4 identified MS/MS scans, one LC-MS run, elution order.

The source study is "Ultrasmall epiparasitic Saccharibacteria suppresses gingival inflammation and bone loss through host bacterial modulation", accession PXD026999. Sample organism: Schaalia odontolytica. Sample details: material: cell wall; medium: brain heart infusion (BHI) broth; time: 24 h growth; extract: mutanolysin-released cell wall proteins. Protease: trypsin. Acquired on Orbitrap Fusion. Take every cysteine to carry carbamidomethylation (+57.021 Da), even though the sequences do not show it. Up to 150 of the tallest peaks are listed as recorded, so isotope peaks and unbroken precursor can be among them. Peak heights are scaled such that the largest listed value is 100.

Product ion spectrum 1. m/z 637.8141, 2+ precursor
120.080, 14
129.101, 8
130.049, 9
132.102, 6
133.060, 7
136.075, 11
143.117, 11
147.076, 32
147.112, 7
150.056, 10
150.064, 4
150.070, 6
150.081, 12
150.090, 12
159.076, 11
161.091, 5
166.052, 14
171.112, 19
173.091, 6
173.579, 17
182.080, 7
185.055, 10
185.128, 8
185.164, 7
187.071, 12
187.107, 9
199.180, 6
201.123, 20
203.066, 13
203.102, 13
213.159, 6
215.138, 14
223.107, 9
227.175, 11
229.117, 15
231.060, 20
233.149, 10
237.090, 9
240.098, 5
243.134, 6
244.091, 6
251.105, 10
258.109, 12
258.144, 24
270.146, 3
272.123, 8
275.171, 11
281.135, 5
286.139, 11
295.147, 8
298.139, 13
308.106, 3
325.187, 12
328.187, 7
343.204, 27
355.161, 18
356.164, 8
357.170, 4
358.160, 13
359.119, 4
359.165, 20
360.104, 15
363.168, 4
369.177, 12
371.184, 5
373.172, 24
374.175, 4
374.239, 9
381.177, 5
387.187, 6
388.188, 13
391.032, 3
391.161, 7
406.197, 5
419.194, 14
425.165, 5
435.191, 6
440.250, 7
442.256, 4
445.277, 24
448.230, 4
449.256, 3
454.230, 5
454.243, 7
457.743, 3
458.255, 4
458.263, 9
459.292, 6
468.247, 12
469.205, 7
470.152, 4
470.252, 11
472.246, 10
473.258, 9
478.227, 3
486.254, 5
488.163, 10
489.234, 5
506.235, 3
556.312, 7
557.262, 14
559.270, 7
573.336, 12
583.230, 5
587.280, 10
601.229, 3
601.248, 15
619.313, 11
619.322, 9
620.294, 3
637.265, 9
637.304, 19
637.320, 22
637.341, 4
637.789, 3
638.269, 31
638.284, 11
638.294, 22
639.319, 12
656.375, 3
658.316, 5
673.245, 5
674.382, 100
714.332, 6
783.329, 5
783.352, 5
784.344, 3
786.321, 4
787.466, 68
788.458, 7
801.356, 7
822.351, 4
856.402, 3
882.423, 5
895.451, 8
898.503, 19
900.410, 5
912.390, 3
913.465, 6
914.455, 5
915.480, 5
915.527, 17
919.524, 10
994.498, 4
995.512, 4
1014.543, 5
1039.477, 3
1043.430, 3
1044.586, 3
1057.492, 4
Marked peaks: 674.382 = y6 | 787.466 = y7 | 258.144 = y2-NH3 | 445.277 = y4 | 231.060 = b2 | 898.503 = y8-NH3 | 915.527 = y8 | 360.104 = b3 | 601.248 = b5 | 203.066 = a2 | 573.336 = y5 | 275.171 = y2 | 488.163 = b4 | 374.239 = y3 | 458.263 = y8++ | 129.101 = y1-H2O | 556.312 = y5-NH3 | 147.112 = y1 | 583.230 = b5-H2O | 470.152 = b4-H2O | 656.375 = y6-H2O | 449.256 = y8-H2O++
Proposed peptide: N[Deamidated]DEQLTQAVQK
Estimated confidence: confident, 99%
Chemical formula: C52H87N15O22
Mass error: -1.1 ppm
Explained intensity: 27%
Bond coverage: 9 of 10

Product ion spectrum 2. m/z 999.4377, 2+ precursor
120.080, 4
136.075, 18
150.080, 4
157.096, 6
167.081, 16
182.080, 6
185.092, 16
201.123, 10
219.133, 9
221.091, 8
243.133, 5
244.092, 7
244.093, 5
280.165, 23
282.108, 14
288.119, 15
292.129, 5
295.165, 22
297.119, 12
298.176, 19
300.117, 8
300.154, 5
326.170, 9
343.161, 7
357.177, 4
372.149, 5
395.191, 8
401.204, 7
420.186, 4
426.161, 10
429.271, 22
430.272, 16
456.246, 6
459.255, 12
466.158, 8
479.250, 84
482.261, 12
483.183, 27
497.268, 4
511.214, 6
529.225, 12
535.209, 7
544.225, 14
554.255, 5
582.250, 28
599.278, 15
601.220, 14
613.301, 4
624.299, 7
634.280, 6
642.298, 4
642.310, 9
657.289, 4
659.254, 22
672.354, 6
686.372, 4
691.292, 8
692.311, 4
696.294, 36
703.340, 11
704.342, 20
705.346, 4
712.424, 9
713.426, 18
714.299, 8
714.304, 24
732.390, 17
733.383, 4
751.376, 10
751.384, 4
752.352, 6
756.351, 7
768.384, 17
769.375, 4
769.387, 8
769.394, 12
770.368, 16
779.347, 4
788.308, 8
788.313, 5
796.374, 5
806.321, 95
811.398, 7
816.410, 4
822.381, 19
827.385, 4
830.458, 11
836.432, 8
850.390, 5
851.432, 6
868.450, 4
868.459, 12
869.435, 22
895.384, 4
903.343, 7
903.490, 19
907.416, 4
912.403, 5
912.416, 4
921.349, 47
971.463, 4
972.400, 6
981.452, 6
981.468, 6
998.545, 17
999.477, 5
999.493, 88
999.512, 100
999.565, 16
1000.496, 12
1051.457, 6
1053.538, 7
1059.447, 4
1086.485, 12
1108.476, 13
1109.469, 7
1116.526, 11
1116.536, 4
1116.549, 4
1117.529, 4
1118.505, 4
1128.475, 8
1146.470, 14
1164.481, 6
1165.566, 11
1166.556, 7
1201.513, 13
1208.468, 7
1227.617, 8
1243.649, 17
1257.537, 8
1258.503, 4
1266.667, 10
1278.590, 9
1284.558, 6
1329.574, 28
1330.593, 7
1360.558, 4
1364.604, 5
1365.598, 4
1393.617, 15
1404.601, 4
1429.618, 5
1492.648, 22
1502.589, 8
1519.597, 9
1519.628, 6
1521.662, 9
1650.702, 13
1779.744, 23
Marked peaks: 479.250 = y4 | 696.294 = b7-H2O | 582.250 = b6-NH3 | 483.183 = b5-NH3 | 714.304 = b7 | 280.165 = int PSL-H2O | 295.165 = y2 | 298.176 = int PSL | 136.075 = immonium Y | 599.278 = b6 | 282.108 = int DPS-H2O | 544.225 = int PTSEE | 297.119 = b3-NH3 | 426.161 = b4-NH3 | 1502.589 = b14-NH3 | 1128.475 = b11 | 1257.537 = b12 | 691.292 = int PTSEEF | 300.117 = int DPS | 1519.628 = b14 | 1284.558 = y11 | 182.080 = y1 | 912.403 = b9 | 372.149 = int ANEG | 1404.601 = b13 | 120.080 = immonium F | 895.384 = b9-NH3
Proposed peptide: QANEGVDPTSEEFDPSLY
Estimated confidence: fairly confident, 90%
Chemical formula: C86H124N20O35
Mass error: +3.5 ppm
Explained intensity: 23%
Bond coverage: 9 of 17

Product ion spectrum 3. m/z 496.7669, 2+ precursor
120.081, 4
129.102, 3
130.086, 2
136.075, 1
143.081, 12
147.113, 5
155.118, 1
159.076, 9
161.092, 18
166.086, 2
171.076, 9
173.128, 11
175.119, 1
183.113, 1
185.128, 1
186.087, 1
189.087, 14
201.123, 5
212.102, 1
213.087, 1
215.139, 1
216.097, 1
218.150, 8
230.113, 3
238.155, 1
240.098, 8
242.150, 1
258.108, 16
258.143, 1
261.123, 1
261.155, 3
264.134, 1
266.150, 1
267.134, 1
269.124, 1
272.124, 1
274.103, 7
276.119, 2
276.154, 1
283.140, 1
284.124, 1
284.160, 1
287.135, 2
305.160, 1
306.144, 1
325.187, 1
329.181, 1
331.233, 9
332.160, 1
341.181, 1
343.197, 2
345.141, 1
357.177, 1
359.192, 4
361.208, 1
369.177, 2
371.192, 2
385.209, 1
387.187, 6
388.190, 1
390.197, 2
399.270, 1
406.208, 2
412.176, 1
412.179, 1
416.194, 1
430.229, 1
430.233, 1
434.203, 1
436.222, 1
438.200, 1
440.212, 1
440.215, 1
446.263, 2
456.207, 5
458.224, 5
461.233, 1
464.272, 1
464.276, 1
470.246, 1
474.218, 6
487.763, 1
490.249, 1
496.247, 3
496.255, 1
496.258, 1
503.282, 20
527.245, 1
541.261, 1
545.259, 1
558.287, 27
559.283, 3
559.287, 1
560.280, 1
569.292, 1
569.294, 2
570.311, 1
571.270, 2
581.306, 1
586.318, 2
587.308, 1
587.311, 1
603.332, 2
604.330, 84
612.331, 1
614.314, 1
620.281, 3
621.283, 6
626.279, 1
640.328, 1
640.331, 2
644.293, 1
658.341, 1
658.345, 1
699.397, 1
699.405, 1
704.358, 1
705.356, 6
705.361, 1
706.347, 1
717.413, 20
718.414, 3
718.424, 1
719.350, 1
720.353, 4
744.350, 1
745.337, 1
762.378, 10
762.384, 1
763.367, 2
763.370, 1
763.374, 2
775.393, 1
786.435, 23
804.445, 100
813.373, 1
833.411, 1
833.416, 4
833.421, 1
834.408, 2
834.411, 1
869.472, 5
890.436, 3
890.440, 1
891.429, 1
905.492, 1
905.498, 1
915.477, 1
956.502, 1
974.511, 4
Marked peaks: 804.445 = y8 | 604.330 = y6 | 786.435 = y8-H2O | 717.413 = y7 | 503.282 = y5 | 161.092 = a2 | 258.108 = b3-H2O | 189.087 = b2 | 159.076 = int TG | 171.076 = b2-H2O | 331.233 = y3 | 218.150 = y2 | 274.103 = int TGD | 387.187 = int ITGD | 147.113 = y1 | 201.123 = y2-NH3 | 359.192 = int SITG | 129.102 = y1-H2O | 718.414 = y7 13C | 446.263 = y4 | 371.192 = b4-H2O | 130.086 = y1-NH3 | 276.119 = b3 | 586.318 = y6-H2O | 587.308 = y6-NH3 | 905.492 = y9 | 215.139 = int IT | 487.763 = p-H2O++ | 357.177 = int GDIA | 185.128 = int IA | 699.405 = y7-H2O | 490.249 = b5 | 388.190 = int ITGD 13C | 644.293 = b7-H2O
Proposed peptide: STSITGDIAK
Estimated confidence: confident, 99%
Chemical formula: C41H73N11O17
Mass error: +0.7 ppm
Explained intensity: 62%
Bond coverage: 9 of 9
Protein match: ABC transporter substrate-binding protein (APY09_06045, A0A0V8RSD4)
Residues: 241-250

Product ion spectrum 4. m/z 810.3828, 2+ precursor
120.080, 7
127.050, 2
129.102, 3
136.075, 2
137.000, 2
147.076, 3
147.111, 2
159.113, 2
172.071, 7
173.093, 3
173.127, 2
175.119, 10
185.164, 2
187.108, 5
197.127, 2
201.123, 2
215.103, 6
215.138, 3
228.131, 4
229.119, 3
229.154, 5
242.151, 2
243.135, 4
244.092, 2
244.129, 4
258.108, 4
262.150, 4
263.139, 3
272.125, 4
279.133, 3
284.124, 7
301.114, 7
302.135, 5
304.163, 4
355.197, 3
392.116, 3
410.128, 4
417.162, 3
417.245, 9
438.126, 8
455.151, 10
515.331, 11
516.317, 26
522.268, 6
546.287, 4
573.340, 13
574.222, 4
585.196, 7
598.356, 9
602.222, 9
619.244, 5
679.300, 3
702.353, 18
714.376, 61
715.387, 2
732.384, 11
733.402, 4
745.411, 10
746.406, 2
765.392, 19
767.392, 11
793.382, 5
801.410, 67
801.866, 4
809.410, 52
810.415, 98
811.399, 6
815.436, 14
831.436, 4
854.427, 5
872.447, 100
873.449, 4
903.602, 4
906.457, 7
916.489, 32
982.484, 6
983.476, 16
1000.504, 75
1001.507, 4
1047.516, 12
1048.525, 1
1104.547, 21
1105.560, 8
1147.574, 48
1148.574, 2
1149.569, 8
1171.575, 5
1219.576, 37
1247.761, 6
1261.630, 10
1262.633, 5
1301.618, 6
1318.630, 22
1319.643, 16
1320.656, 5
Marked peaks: 872.447 = y8 | 1000.504 = y9 | 801.410 = y7 | 714.376 = y6 | 1147.574 = y10 | 1318.630 = y12 | 1319.643 = y12 13C | 983.476 = y9-NH3 | 175.119 = y1 | 455.151 = b5-NH3 | 602.222 = b6-NH3 | 417.245 = y3 | 172.071 = b2 | 120.080 = immonium F | 301.114 = b3 | 1301.618 = y12-NH3 | 1320.656 = y12 13C2 | 619.244 = b6 | 854.427 = y8-H2O | 873.449 = y8 13C | 304.163 = y2 | 243.135 = int EL | 1001.507 = y9 13C | 546.287 = y4 | 215.138 = int EL-CO | 244.092 = int GEG | 1148.574 = y10 13C
Proposed peptide: NGEGNFQASPAELER at M+1
Estimated confidence: confident, 99%
Chemical formula: C67H103N21O26
Explained intensity: 46%
Bond coverage: 11 of 14
Protein match: Phosphoribosylformylglycinamidine synthase subunit PurQ (purQ, A0A2X0UIH5)
Residues: 142-156